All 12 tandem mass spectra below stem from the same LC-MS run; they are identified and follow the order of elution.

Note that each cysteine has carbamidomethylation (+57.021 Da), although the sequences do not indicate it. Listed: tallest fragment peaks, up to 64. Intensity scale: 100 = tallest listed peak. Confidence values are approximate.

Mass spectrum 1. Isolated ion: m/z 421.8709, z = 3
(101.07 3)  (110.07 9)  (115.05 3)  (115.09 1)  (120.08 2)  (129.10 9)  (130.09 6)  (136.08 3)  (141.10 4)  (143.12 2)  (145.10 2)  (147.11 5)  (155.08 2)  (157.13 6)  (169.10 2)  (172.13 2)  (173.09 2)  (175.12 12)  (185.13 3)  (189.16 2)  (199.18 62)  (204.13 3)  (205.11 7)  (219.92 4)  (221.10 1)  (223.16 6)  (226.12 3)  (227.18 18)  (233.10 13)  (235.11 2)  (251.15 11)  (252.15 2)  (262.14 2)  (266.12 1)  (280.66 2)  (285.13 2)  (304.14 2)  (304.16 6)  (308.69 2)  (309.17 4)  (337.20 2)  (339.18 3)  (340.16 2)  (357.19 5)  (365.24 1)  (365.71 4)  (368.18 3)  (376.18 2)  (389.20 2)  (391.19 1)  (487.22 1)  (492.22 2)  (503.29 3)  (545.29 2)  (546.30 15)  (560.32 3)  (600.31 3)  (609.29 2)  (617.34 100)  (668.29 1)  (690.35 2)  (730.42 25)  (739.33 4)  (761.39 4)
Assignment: K(+114.04)NPAAYENDK (confidence 90%)
Bonds covered: 6 of 9 | Order taken from the database: K1-N2, P3-A4, Y6-E7
Assignments:
ion	m/z
y1-H2O	129.10
y1-NH3	130.09
Y immonium	136.08
y1	147.11
y2	262.14
b2-H2O	339.18
b2-NH3	340.16
b2	357.19
y3	376.18
y4-H2O	487.22
y5	668.29
y6	739.33

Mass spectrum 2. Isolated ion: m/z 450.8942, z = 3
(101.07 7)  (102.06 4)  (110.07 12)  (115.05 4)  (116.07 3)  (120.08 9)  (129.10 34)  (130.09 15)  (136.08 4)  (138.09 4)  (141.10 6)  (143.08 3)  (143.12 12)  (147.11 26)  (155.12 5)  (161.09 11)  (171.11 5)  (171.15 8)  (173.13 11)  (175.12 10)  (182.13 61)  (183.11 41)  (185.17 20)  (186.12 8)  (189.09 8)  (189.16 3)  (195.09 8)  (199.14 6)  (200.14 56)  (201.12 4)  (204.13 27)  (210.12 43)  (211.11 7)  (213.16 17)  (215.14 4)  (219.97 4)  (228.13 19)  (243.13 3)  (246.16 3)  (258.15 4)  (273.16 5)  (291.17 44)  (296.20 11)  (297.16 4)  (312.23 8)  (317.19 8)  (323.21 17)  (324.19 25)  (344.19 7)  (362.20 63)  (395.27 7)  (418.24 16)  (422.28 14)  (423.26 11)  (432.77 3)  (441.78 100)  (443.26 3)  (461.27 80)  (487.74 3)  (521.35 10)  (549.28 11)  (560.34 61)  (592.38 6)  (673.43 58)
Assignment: TSIEEK(+114.04)MTAAR (confidence 90%)
Bonds covered: 6 of 10 | Order taken from the database: T1-S2, I3-K6
Assignments:
ion	m/z
E immonium	102.06
a2	161.09
y1	175.12
b2	189.09
y2	246.16
y3	317.19
y4	418.24
y5	549.28
Probably mixed in: QVIVVASGK, charge 2, m/z 450.78; its peaks: y1 147.11, y2 204.13, b2 228.13, y3 291.17, y4 362.20, y5 461.27, y6 560.34, y7 673.43

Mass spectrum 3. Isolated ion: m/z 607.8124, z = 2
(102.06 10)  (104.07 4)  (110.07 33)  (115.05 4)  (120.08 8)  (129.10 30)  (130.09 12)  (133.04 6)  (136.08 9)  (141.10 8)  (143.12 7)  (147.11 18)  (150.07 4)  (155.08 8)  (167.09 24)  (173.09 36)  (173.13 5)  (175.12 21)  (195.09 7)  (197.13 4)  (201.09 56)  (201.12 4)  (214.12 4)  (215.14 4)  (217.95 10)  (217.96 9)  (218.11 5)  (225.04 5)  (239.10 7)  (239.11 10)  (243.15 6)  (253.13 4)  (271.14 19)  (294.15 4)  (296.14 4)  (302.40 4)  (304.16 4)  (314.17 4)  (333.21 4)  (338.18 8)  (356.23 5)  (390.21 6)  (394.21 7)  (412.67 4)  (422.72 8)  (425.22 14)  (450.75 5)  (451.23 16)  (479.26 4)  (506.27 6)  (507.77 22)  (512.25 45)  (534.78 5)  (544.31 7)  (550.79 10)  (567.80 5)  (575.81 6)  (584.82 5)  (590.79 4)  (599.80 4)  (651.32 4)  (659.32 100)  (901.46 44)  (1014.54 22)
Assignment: AEIK(+114.04)FSSYR (confidence 99%)
Bonds covered: 7 of 8 | Order taken from the database: A1-E2
Assignments:
ion	m/z
E immonium	102.06
F immonium	120.08
Y immonium	136.08
a2	173.09
y1	175.12
b2	201.09
b3	314.17
y2	338.18
int(IK(+114.04))	356.23
int(K(+114.04)F)	390.21
y3	425.22
y6^2+	451.23
y7^2+	507.77
y4	512.25
y5	659.32
y6	901.46
y7	1014.54

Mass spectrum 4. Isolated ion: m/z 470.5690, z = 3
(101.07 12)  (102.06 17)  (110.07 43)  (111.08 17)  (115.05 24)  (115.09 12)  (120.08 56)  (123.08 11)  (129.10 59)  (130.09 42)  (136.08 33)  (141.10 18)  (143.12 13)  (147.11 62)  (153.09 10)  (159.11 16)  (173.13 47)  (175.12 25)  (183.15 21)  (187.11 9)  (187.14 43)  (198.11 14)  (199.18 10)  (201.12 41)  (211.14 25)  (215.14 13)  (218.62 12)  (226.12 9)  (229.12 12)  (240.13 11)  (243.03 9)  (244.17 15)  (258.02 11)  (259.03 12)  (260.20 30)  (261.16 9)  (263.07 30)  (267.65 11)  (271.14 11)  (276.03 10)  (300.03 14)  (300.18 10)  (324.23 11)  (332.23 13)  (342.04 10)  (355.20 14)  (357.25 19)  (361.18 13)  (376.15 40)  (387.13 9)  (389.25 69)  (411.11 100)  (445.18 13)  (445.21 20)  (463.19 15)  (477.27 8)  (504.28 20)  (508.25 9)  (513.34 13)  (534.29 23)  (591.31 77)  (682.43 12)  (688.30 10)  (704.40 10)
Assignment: M(+15.99)DLSVGSLSDK(+114.04)K (confidence 99%)
Bonds covered: 8 of 11 | Order taken from the database: M1-D2, V5-S7
Assignments:
ion	m/z
y1-H2O	129.10
y1-NH3	130.09
y1	147.11
b2	263.07
b3	376.15
y2	389.25
b4-H2O	445.18
int(SDK(+114.04))	445.21
b4	463.19
y3	504.28
y4	591.31
b7-H2O	688.30
y5	704.40

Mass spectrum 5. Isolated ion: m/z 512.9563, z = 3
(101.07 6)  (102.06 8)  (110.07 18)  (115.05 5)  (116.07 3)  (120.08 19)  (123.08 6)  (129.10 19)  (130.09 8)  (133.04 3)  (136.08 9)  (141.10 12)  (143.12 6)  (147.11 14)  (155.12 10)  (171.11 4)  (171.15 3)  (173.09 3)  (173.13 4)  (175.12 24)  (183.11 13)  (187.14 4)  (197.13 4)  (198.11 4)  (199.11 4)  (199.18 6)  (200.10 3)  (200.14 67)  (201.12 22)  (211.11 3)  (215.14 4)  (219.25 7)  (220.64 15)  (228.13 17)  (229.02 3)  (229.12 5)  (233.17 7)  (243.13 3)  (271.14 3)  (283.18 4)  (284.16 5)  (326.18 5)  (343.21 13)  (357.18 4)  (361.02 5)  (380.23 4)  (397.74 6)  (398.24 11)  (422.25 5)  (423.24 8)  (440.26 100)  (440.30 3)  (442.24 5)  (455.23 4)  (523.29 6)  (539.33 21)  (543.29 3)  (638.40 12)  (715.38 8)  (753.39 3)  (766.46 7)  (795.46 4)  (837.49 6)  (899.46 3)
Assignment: NIETK(+114.04)AQVVPPAR (confidence 99%)
Bonds covered: 9 of 12 | Order taken from the database: N1-I2, T4-K5, P11-A12
Assignments:
ion	m/z
Q immonium	101.07
E immonium	102.06
y1	175.12
int(VP)	197.13
int(AQ)	200.10
a2	200.14
b2-NH3	211.11
int(IE-CO)	215.14
y4^2+	220.64
b2	228.13
int(IE)	243.13
y3-NH3	326.18
y3	343.21
b3	357.18
y4-H2O	422.25
y4-NH3	423.24
y4	440.26
int(K(+114.04)AQ)	442.24
y5	539.33
int(TK(+114.04)AQ)	543.29
y6	638.40
b6-H2O	753.39
y7	766.46
y8	837.49
b7	899.46

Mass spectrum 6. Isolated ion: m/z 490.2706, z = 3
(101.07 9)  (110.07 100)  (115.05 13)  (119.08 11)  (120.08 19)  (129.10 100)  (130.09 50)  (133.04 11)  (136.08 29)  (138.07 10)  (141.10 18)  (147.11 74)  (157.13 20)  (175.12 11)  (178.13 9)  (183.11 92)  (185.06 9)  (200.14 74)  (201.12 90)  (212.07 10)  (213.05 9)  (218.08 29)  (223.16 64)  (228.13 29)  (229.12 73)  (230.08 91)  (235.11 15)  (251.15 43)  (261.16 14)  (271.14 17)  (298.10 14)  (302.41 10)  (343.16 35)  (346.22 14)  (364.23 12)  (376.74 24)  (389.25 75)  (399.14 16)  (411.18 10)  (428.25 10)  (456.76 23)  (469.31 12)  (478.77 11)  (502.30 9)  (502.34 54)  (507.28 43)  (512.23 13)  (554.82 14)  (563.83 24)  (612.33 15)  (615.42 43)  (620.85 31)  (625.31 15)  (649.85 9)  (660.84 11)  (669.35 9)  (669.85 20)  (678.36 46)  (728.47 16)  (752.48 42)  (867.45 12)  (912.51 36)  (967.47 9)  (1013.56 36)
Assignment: LDNLTCHLLK(+114.04)K (confidence 99%)
Bonds covered: 10 of 10 | Order taken from the database: none
Assignments:
ion	m/z
H immonium	110.07
y1-H2O	129.10
y1-NH3	130.09
C(cam) immonium	133.04
y1	147.11
int(NL-CO)	200.14
a2	201.12
int(HL-CO)	223.16
int(NL)	228.13
b2	229.12
int(DN)	230.08
int(HL)	251.15
int(CH)	298.10
b3	343.16
int(HLL)	364.23
y5^2+	376.74
y2	389.25
int(TCH)	399.14
int(CHL)	411.18
y6^2+	456.76
int(LLK(+114.04))	469.31
y3	502.34
y7^2+	507.28
int(LTCH)	512.23
y8-H2O^2+	554.82
y8^2+	563.83
y9-NH3^2+	612.33
y4	615.42
y9^2+	620.85
y10-H2O^2+	669.35
y10-NH3^2+	669.85
y10^2+	678.36
y5	752.48
y6	912.51
b8	967.47
y7	1013.56

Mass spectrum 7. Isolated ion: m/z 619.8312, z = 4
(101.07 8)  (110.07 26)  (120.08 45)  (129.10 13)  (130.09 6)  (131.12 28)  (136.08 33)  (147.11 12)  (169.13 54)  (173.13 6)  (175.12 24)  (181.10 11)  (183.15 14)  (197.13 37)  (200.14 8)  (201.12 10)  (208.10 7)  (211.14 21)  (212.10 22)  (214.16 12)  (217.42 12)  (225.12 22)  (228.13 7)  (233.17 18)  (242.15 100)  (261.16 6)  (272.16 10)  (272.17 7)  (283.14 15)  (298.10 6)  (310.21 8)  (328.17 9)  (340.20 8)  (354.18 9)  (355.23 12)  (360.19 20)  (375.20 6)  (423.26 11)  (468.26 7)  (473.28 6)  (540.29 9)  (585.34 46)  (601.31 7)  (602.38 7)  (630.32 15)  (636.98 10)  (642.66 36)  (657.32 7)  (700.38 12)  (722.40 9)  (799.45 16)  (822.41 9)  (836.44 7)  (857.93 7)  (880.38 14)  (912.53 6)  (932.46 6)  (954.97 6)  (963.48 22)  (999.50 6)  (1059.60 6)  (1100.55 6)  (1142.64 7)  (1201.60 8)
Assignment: IQLPVPNAAEK(+114.04)TTYNHPLAER (confidence 99%)
Bonds covered: 13 of 20 | Order taken from the database: I1-Q2, P4-V5, P6-N7, A9-K11, P17-L18, A19-E20
Assignments:
ion	m/z
Q immonium	101.07
H immonium	110.07
Y immonium	136.08
int(PV-CO)	169.13
y1	175.12
int(LP-CO)	183.15
int(PV)	197.13
int(LP)	211.14
int(PN)	212.10
a2	214.16
b2-NH3	225.12
b2	242.15
int(PNA)	283.14
int(LPV)	310.21
int(PNAA)	354.18
b3	355.23
y3	375.20
y5	585.34
y16^3+	642.66
y6	722.40
y13^2+	822.41
y7	836.44
y14^2+	857.93
y16-NH3^2+	954.97
y16^2+	963.48
y8	999.50
y9	1100.55
y10	1201.60

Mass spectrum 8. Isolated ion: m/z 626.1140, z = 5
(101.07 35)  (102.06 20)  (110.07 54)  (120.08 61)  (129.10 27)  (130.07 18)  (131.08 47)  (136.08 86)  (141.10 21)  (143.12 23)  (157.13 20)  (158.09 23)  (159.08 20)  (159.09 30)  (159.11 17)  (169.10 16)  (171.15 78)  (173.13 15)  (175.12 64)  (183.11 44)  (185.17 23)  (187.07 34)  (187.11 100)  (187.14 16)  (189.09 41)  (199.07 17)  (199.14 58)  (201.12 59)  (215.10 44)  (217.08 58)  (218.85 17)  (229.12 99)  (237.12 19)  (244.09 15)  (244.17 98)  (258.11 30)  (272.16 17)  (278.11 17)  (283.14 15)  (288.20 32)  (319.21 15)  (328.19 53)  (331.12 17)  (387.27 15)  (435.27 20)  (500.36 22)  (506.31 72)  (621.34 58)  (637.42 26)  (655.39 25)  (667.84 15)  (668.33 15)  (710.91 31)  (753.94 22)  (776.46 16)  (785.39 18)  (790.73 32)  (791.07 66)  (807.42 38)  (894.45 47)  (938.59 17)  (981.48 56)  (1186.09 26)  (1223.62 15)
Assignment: IDVVSENPGQTHFHTIQK(+114.04)SSWDAFIR (confidence 90%)
Bonds covered: 12 of 25 | Order taken from the database: I1-D2, V4-N7, P8-Q17
Assignments:
ion	m/z
Q immonium	101.07
E immonium	102.06
H immonium	110.07
F immonium	120.08
y1-NH3	158.09
W immonium	159.09
y1	175.12
a2	201.12
b2	229.12
int(PGQ)	283.14
y2	288.20
b3	328.19
int(SEN)	331.12
y3	435.27
y4	506.31
y5	621.34
y19^3+	790.73
y19^3+ isotope	791.07
y6	807.42
y7	894.45
y8	981.48
y9	1223.62

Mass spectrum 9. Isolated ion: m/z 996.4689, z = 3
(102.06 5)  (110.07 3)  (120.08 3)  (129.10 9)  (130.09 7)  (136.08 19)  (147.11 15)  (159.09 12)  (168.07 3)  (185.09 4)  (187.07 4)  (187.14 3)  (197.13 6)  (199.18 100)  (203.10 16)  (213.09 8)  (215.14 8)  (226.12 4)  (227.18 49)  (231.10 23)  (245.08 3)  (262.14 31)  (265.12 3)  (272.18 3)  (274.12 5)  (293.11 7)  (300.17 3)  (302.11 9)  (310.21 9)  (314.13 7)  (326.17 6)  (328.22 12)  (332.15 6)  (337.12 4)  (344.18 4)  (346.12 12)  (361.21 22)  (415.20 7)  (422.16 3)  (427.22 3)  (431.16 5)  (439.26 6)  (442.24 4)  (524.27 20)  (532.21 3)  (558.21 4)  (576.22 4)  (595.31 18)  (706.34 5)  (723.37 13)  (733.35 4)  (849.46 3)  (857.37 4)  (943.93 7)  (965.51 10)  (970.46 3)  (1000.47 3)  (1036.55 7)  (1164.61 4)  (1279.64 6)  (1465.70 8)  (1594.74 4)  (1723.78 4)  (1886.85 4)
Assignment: LLTETEDWLYEEGEDQAK(+114.04)QAYVDK (confidence 99%)
Bonds covered: 17 of 23 | Order taken from the database: E4-W8, G13-E14
Assignments:
ion	m/z
E immonium	102.06
y1-H2O	129.10
y1-NH3	130.09
Y immonium	136.08
y1	147.11
W immonium	159.09
int(EG)	187.07
int(LT-CO)	187.14
int(LT-H2O)	197.13
a2	199.18
int(TE-CO)	203.10
int(TE-H2O)	213.09
int(LT)	215.14
b2	227.18
int(TE)	231.10
int(ED)	245.08
y2	262.14
int(YE-CO)	265.12
int(WL-CO)	272.18
int(DW-CO)	274.12
int(YE)	293.11
int(WL)	300.17
int(DW)	302.11
b3-H2O	310.21
int(TET-H2O)	314.13
b3	328.22
int(TET)	332.15
y3-NH3	344.18
int(TED)	346.12
y3	361.21
int(DWL)	415.20
int(YEE)	422.16
int(EDW)	431.16
b4-H2O	439.26
int(QAK(+114.04))	442.24
y4	524.27
int(TEDW)	532.21
y5	595.31
y6-NH3	706.34
y6	723.37
y12^2+	733.35
y15^2+	943.93
y7	965.51
b8-H2O	970.46
y16^2+	1000.47
y8	1036.55
y9	1164.61
y10	1279.64
y12	1465.70
y13	1594.74
y14	1723.78
y15	1886.85

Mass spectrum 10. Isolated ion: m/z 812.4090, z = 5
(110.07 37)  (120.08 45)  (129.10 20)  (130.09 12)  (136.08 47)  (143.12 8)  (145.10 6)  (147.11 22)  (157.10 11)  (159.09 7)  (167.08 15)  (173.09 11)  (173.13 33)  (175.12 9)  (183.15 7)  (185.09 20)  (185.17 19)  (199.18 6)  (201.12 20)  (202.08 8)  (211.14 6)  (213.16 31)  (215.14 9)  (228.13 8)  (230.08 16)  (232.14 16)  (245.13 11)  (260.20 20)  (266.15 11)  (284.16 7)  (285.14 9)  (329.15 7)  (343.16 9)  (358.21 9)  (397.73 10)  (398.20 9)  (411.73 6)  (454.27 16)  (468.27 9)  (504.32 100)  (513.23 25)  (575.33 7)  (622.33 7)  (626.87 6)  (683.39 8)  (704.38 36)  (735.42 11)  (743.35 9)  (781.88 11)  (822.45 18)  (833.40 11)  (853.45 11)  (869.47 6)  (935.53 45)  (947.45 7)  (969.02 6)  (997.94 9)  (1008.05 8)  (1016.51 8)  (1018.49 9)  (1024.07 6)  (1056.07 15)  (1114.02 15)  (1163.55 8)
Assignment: TVK(+114.04)HELLPSVNDITAVGPAHFYATNDHYFSDPFLK (confidence 90%)
Bonds covered: 12 of 34 | Order taken from the database: T1-V2, K3-L6, P8-V10, N11-I13, T14-A15, G17-H27, F29-D31, P32-F33
Assignments:
ion	m/z
H immonium	110.07
F immonium	120.08
y1-H2O	129.10
y1-NH3	130.09
Y immonium	136.08
int(TA-CO)	145.10
y1	147.11
int(VG)	157.10
int(PS-H2O)	167.08
int(TA)	173.09
a2	173.13
int(LP-CO)	183.15
int(PS)	185.09
b2	201.12
int(ND-CO)	202.08
int(LP)	211.14
int(IT)	215.14
int(AVG)	228.13
int(ND)	230.08
int(PF)	245.13
y2	260.20
int(PSV-H2O)	266.15
int(PSV)	284.16
int(HF)	285.14
int(VND)	329.15
int(NDI)	343.16
int(PFL)	358.21
int(PSVN)	398.20
b6^2+	411.73
b7^2+	468.27
y4	504.32
int(PSVND)	513.23
int(K(+114.04)HEL)	622.33
b6	822.45
y22^3+	833.40
y7	853.45
b7	935.53
y25^3+	947.45
y8	1016.51
y19^2+	1114.02
y20^2+	1163.55

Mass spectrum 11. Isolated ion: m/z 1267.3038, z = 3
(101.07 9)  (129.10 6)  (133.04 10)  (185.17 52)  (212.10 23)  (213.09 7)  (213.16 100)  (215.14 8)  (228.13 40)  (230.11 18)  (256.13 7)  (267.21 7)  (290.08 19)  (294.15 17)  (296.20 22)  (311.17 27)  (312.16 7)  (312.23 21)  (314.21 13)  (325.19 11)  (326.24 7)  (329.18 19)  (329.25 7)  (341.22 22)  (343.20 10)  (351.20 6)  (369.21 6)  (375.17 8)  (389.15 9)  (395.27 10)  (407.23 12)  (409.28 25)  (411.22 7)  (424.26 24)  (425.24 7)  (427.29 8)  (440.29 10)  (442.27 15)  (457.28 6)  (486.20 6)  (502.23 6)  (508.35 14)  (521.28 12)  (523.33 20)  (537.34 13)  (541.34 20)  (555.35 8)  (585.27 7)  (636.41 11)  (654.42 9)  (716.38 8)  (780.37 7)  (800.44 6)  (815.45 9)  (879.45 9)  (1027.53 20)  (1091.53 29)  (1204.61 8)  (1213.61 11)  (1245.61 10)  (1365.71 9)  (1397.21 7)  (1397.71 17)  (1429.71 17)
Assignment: VLVQTLCEPASIGFNIGDVQVM(+15.99)AHLPDVCVNLM(+15.99)K (confidence 90%)
Bonds covered: 12 of 33 | Order taken from the database: V1-L2, C7-H24, P26-D27, C29-V30, M33-K34
Assignments:
ion	m/z
Q immonium	101.07
y1-H2O	129.10
C(cam) immonium	133.04
a2	185.17
b2	213.16
int(PAS)	256.13
y2	294.15
int(VQT-H2O)	311.17
int(PDV)	312.16
b3	312.23
int(QTL-H2O)	325.19
int(VQT)	329.18
int(LVQ)	341.22
int(QTL)	343.20
int(PASI)	369.21
int(TLC)	375.17
y3	407.23
int(LPDV)	425.24
b4	440.29
int(LVQT)	442.27
y4-CH4SO	457.28
y4	521.28
b5-H2O	523.33
b5	541.34
b6-H2O	636.41
b6	654.42
y6-CH4SO	716.38
y6	780.37
y7-CH4SO	815.45
y7	879.45
y9-CH4SO	1027.53
y9	1091.53
y10	1204.61

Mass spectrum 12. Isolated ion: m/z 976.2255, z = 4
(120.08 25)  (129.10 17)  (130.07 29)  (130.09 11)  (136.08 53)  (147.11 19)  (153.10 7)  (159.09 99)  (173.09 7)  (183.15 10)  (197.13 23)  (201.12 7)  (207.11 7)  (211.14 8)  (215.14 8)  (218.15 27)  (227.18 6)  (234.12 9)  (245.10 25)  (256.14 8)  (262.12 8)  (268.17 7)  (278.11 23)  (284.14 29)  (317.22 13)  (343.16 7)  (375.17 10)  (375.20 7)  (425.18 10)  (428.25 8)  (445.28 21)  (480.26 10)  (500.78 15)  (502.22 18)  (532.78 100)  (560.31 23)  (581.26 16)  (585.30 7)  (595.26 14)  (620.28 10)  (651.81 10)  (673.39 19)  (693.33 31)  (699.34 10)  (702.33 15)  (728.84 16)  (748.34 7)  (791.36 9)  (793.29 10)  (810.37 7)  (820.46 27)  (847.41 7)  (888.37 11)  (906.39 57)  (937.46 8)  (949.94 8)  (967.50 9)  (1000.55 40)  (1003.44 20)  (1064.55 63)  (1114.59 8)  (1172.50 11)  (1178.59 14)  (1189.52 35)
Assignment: LPYNTSDDPWLTAYNFLQK(+114.04)NDLNPM(+15.99)FLDQVAK (confidence 90%)
Bonds covered: 15 of 31 | Order taken from the database: L1-P2, Y3-D7, L11-L22
Assignments:
ion	m/z
F immonium	120.08
y1-H2O	129.10
y1-NH3	130.09
Y immonium	136.08
y1	147.11
W immonium	159.09
int(TA)	173.09
a2	183.15
int(LT-H2O)	197.13
y2-NH3	201.12
b2	211.14
int(LT)	215.14
y2	218.15
int(NF-CO)	234.12
int(PM(+15.99))	245.10
int(PW-CO)	256.14
int(NF)	262.12
int(YN)	278.11
int(PW)	284.14
y3	317.22
int(NDL)	343.16
int(PYN)	375.17
int(NFL)	375.20
int(YNF)	425.18
y4-NH3	428.25
y4	445.28
y9-CH4SO^2+	500.78
y9^2+	532.78
y5	560.31
int(K(+114.04)NDL)	585.30
int(PM(+15.99)FLD)	620.28
y6	673.39
int(PM(+15.99)FLDQ)	748.34
b7	791.36
y7	820.46
b8-H2O	888.37
b8	906.39
y15-NH3^2+	937.46
y8	967.50
y9-CH4SO	1000.55
b9	1003.44
y9	1064.55
y10-CH4SO	1114.59
b10-NH3	1172.50
y10	1178.59
b10	1189.52

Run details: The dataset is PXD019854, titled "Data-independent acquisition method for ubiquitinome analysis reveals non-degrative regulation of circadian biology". The biological material was derived from Homo sapiens. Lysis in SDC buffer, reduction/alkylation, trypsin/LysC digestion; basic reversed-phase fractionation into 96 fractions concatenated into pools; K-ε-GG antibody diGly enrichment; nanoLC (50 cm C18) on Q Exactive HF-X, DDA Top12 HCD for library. Cleavage enzyme: trypsin. Fragmented by HCD.